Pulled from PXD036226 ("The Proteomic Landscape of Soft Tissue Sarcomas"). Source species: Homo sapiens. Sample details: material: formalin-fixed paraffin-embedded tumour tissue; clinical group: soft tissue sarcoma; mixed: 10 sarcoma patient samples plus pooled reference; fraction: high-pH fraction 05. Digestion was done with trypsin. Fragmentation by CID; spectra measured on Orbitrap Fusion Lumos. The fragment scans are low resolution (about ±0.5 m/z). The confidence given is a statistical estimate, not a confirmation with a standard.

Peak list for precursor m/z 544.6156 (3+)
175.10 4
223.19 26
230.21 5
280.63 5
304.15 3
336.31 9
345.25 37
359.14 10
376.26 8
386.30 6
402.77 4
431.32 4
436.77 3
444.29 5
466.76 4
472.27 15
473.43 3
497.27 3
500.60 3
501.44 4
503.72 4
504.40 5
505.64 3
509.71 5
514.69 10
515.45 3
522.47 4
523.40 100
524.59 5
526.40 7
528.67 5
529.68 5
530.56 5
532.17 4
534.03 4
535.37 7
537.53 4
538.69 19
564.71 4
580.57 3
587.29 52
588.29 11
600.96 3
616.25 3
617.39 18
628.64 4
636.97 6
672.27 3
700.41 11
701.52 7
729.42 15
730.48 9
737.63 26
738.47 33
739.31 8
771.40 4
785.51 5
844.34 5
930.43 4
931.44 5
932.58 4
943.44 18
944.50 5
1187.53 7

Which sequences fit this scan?
[TMT6plex]-ELDIAGDEDNRR - 99%

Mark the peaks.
[(523.40, "y9^2"), (587.29, "b3"), (345.25, "y5^2"), (223.19, "y3^2"), (538.69, "precursor-H2O^3"), (943.44, "b7"), (472.27, "b2"), (729.42, "b11^2"), (700.41, "b4"), (588.29, "b3 isotope"), (514.69, "y9-NH3^2 or y9-H2O^2"), (359.14, "b1"), (1187.53, "b9"), (444.29, "a2"), (844.34, "y7-NH3"), (944.50, "b7 isotope"), (280.63, "y4^2"), (771.40, "b5"), (175.10, "y1"), (466.76, "y8^2"), (402.77, "y6^2"), (431.32, "y7^2"), (672.27, "y5-NH3"), (473.43, "b2 isotope")]

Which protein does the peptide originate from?
SH3 domain-binding glutamic acid-rich protein (SH3BGR, P55822), residues 99 to 110.

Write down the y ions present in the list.
y1, y3, y4, y5, y6, y7, y8 and y9.